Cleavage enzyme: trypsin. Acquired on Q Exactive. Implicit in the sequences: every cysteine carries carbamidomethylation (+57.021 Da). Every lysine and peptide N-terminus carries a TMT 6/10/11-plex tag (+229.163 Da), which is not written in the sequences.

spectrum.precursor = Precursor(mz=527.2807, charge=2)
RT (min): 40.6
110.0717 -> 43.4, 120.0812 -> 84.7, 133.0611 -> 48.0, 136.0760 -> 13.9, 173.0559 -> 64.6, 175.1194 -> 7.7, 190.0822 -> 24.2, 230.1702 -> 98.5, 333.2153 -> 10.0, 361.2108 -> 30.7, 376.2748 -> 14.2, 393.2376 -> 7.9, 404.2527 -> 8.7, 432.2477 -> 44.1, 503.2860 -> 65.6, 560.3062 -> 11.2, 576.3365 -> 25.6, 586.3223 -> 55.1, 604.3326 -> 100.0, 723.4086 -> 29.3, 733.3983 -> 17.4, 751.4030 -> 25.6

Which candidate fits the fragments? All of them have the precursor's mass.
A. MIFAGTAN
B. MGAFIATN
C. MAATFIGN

Choice C (MAATFIGN). Series b and y, matched ions: 2 for A, 2 for B and 7 for C.

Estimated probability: 99%
Peaks accounted for: 133.0611: y1; 190.0822: y2; 361.2108: b1; 432.2477: b2; 503.2860: b3; 604.3326: b4; 751.4030: b5; 173.0559: y2-NH3; 586.3223: b4-H2O; 333.2153: a1; 404.2527: a2; 576.3365: a4; 723.4086: a5; 120.0812: imm F; 230.1702: whole tag